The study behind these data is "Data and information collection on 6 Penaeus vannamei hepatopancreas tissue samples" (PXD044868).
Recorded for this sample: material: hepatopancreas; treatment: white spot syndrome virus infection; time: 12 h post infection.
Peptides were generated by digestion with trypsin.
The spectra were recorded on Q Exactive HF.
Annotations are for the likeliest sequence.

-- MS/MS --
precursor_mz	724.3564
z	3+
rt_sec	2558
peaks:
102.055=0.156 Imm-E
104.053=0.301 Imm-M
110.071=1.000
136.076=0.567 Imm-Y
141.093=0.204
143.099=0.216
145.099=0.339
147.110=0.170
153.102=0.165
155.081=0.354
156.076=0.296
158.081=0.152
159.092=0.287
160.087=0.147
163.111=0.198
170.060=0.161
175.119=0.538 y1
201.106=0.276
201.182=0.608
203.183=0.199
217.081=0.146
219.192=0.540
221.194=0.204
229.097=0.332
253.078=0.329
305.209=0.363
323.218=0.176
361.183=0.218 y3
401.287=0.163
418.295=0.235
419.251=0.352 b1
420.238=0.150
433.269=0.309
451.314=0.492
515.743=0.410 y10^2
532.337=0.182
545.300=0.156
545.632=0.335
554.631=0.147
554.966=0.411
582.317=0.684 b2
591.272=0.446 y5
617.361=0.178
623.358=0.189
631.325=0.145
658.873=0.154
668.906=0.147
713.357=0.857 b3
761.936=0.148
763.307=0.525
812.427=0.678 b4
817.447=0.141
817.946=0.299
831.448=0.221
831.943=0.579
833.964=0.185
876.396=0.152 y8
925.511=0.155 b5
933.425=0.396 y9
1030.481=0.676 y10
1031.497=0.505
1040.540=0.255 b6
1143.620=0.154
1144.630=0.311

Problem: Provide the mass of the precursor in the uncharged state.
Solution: The neutral mass is 2170.047 Da, from (m/z − 1.00728) × 3.

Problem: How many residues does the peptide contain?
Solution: The peptide has 17 residues.

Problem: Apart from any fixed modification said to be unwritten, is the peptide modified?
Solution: Yes. Mods: an iTRAQ 8-plex tag on the N-terminus.

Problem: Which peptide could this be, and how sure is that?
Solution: [iTRAQ8plex]-NYMVIDTPGLGDTEGER
Conf.: firm, 99%

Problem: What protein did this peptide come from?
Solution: Putative beta-tubulin (C7M84_019241, A0A423SFE4), residues 420 to 436; number of other genes with the same peptide: 1.